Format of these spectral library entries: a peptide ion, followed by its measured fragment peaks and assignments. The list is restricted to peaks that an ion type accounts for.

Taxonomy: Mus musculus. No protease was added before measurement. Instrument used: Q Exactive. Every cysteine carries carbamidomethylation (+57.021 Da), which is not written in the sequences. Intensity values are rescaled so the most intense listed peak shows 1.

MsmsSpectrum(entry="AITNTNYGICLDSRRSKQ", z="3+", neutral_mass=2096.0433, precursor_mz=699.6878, ms2={136.075: (0.018, "Imm-Y"), 157.133: (0.257, "a2+"), 185.128: (0.105, "b2+"), 216.097: (0.038, "int. TN"), 286.175: (0.022, "b3+"), 631.835: (0.011, "y10++"), 733.357: (0.010, "y12-NH3++"), 761.439: (0.069, "y6+"), 897.440: (0.015, "y15-H2O++"), 956.965: (0.070, "y16++"), 1149.578: (0.042, "y9+"), 1319.680: (0.181, "y11+"), 1482.740: (0.182, "y12+"), 1551.757: (0.031, "a14+"), 1579.752: (0.033, "b14+"), 1596.785: (0.247, "y13+"), 1679.817: (0.062, "y14-H2O+"), 1697.833: (0.339, "y14+"), 1793.856: (0.029, "y15-H2O+"), 1794.857: (0.126, "y15-NH3+"), 1811.878: (0.385, "y15+"), 1894.897: (0.506, "y16-H2O+"), 1912.922: (1.000, "y16+"), 2007.983: (0.029, "y17-H2O+")})
Certainty: 99%

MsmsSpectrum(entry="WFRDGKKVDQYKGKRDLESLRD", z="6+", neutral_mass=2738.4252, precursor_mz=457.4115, ms2={101.071: (0.013, "Imm-Q"), 102.055: (0.028, "Imm-E"), 120.081: (0.149, "Imm-F"), 136.075: (0.075, "Imm-Y"), 159.091: (0.101, "Imm-W"), 173.128: (0.018, "int. SL-CO"), 183.112: (0.011, "int. SL-H2O"), 201.123: (0.032, "int. SL"), 273.119: (0.013, "y2-NH3+"), 290.145: (0.052, "y2+"), 403.229: (0.051, "y3+"), 419.203: (0.047, "int. FRD"), 605.279: (0.030, "b4+"), 732.385: (0.022, "y6+"), 1170.612: (0.042, "y10-H2O+"), 1188.629: (0.230, "y10+"), 1479.793: (0.041, "y12+"), 1589.828: (0.097, "y13-H2O+"), 1607.846: (0.011, "y13+"), 1722.885: (0.093, "y14+"), 1821.943: (0.175, "y15+"), 1933.013: (0.038, "y16-NH3+"), 1950.033: (0.106, "y16+"), 2135.154: (0.253, "y18+"), 2233.155: (0.078, "b18-NH3+"), 2535.339: (0.189, "y21-H2O+"), 2553.348: (1.000, "y21+")})
Certainty: 99%

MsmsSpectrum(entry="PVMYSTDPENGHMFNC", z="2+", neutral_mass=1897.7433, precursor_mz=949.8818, ms2={104.053: (0.066, "Imm-M"), 110.071: (0.178, "Imm-H"), 120.081: (0.120, "Imm-F"), 136.075: (0.167, "Imm-Y"), 169.133: (0.737, "a2+"), 179.048: (0.061, "y1+"), 197.128: (1.000, "b2+"), 267.115: (0.118, "int. MY-CO"), 293.090: (0.100, "y2+"), 295.109: (0.052, "int. MY"), 328.168: (0.521, "b3+"), 463.235: (0.115, "a4+"), 491.233: (0.126, "b4+"), 535.225: (0.056, "int. PENGH"), 578.262: (0.039, "b5+"), 666.262: (0.140, "int. PENGHM"), 708.252: (0.041, "y5+"), 765.281: (0.035, "y6+"), 794.335: (0.156, "b7+"), 879.314: (0.125, "y7+"), 941.359: (0.037, "precursor-NH3++"), 1088.388: (0.047, "y9-NH3+"), 1105.412: (0.842, "y9+"), 1220.439: (0.047, "y10+"), 1321.491: (0.089, "y11+"), 1408.500: (0.292, "y12+"), 1702.618: (0.126, "y14+"), 1720.730: (0.099, "b15+")})
Certainty: 99%